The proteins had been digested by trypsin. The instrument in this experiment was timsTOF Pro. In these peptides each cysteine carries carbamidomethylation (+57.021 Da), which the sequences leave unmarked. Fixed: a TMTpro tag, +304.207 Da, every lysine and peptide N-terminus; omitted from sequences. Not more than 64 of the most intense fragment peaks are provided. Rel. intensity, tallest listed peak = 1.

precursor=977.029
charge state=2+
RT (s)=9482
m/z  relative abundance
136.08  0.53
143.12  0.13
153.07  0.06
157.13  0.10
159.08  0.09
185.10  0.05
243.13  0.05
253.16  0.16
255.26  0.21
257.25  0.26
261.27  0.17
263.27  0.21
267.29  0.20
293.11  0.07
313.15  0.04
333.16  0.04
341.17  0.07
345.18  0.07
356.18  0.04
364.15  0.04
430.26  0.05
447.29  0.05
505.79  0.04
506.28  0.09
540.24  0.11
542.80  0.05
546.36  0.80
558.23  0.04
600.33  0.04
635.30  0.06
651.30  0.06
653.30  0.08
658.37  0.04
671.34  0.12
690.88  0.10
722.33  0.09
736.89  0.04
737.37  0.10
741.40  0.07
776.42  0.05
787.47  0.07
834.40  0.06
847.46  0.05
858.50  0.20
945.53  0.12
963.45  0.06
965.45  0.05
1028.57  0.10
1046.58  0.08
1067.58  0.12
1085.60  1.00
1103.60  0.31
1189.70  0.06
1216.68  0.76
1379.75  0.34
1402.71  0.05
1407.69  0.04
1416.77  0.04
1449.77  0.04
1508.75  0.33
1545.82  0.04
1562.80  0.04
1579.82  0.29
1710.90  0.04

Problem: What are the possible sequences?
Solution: AAVPSGASTGIYEALEL
Confidence: 99%

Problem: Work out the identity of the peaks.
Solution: b10-H2O 1085.60, b3 546.36, b11 1216.68, imm(Y) 136.08, b12 1379.75, b10 1103.60, b14 1579.82, b7 858.50, b8 945.53, y6 737.37, b9-H2O 1028.57, int. AS 159.08, b9 1046.58, b6 787.47, int. YE 293.11, b2 447.29, int. PSGA 313.15, int. YEA 364.15, y14 1407.69

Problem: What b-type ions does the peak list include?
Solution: b2, b3, b6, b7, b8, b9, b10, b11, b12 and b14.